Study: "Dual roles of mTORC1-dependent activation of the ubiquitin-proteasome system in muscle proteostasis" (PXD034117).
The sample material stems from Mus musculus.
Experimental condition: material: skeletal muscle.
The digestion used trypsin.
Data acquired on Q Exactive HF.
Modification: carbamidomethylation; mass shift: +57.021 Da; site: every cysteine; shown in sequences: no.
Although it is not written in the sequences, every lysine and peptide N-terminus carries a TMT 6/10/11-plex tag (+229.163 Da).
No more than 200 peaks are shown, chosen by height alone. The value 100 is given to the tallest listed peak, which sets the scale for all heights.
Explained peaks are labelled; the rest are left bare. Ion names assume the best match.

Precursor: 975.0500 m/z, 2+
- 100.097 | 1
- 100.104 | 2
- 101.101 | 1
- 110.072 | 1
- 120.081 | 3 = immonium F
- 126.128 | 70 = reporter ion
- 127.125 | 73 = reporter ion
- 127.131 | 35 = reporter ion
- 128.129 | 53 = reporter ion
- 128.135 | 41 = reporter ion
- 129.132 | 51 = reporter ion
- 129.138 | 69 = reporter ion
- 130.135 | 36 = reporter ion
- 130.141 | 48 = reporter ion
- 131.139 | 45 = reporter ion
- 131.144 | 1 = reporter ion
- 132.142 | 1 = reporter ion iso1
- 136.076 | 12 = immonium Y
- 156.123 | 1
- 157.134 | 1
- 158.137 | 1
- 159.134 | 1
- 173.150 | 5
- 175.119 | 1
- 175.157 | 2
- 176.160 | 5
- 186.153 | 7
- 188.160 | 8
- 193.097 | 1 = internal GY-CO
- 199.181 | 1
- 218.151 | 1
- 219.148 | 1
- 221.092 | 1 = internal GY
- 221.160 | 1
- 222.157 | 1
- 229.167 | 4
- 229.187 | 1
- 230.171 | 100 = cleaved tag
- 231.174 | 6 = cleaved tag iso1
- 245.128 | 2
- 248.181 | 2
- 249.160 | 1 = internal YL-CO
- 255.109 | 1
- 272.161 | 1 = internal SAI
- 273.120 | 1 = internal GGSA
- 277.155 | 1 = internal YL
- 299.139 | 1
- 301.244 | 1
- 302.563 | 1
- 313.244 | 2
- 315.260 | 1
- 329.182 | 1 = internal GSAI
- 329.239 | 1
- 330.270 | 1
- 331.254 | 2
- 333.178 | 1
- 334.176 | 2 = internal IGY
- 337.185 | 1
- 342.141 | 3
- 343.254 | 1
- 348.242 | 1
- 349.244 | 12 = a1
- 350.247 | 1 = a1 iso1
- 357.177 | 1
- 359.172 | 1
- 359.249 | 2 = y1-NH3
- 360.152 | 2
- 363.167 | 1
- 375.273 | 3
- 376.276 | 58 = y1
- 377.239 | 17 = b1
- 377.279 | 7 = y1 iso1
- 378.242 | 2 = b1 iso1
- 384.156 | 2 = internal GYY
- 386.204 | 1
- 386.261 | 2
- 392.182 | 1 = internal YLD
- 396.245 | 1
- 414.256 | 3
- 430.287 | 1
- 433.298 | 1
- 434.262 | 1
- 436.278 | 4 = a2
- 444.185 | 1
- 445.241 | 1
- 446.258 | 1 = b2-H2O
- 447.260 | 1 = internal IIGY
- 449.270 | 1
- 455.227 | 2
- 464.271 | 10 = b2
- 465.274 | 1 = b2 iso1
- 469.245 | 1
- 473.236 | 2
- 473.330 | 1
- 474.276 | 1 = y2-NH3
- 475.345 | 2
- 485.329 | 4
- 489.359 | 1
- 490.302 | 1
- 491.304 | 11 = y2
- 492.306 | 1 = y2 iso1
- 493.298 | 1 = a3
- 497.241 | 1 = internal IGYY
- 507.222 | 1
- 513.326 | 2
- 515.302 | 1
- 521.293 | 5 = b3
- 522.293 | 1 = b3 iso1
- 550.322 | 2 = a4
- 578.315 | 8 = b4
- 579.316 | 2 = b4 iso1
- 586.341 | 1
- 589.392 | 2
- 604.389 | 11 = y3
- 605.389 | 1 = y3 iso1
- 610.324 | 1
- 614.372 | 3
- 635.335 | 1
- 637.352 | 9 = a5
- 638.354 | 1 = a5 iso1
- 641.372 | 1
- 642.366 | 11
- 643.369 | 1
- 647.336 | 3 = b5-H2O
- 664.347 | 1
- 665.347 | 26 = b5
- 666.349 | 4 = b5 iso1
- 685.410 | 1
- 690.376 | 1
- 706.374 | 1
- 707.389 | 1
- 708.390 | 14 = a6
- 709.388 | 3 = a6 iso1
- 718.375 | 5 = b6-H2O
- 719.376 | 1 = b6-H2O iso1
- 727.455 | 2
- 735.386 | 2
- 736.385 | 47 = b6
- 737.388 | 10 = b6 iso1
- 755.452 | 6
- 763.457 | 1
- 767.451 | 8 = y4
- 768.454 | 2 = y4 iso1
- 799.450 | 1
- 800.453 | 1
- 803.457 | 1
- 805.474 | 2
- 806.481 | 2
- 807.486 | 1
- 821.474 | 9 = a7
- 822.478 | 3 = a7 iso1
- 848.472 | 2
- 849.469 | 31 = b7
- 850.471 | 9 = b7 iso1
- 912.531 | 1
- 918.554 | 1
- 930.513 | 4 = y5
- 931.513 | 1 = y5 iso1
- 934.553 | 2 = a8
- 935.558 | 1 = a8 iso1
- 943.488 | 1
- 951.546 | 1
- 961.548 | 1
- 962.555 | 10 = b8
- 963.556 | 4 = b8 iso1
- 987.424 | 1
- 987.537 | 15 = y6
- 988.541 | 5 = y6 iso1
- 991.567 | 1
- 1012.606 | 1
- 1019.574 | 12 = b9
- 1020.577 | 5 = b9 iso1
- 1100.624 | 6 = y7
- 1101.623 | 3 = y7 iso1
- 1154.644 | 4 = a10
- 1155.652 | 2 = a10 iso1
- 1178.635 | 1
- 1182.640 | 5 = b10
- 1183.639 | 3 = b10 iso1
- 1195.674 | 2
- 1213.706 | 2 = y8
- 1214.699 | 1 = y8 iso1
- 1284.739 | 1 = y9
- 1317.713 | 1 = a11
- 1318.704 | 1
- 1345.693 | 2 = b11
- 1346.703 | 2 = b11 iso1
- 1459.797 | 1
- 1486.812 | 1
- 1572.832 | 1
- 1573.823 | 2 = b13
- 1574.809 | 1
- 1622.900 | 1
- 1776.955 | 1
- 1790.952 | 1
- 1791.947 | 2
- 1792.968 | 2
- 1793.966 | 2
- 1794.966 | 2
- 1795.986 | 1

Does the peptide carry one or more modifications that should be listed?
No, there is none to report.

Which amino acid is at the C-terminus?
Lysine [K].

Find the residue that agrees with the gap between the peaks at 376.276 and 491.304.
A residue mass of 115.027, that of aspartate (D), matches the observed gap of 115.028.

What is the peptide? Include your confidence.
FSGGSAIIGYYLDK
Reliability: 99%

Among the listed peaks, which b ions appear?
b1, b2, b3, b4, b5, b6, b7, b8, b9, b10, b11 and b13.

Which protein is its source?
Myomesin 2 (Myom2, Q14BI5), residues 736 to 749.